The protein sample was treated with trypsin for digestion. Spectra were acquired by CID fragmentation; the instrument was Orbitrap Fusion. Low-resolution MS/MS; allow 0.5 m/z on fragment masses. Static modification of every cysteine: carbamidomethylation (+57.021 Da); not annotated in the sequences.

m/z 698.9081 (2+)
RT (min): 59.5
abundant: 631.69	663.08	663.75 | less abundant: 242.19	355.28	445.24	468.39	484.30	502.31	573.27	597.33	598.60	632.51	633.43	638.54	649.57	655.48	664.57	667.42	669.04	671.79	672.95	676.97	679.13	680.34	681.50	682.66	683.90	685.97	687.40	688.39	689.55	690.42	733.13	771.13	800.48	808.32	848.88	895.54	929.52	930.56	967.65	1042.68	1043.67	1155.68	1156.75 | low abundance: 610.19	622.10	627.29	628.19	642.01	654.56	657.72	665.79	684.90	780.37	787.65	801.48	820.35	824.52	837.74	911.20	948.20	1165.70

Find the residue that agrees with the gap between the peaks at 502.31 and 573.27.
Taking the difference yields 70.96, in agreement with alanine (A), residue mass 71.04.

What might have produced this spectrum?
{"IQIIELNAGNVGR": "99%"}

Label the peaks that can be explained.
y(4) at 445.24, y(5) at 502.31, y(6) at 573.27, y(7) at 687.40, y(8) at 800.48, y(9) at 929.52, y(10) at 1042.68, y(11) at 1155.68, b(2) at 242.19, b(3) at 355.28, b(4) at 468.39, b(5) at 597.33, b(7) at 824.52, b(8) at 895.54, b(11) at 1165.70, y(5)-H2O at 484.30, y(7) M+1 at 688.39, y(8) M+1 at 801.48, y(9) M+1 at 930.56, y(10) M+1 at 1043.67, y(11) M+1 at 1156.75

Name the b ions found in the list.
b2, b3, b4, b5, b7, b8 and b11.

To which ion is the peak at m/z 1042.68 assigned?
Peak m/z 1042.68 -> y(10): the last 10 residues (IELNAGNVGR), charge 1+.

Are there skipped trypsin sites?
None.

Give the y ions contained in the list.
y4, y5, y6, y7, y8, y9, y10 and y11.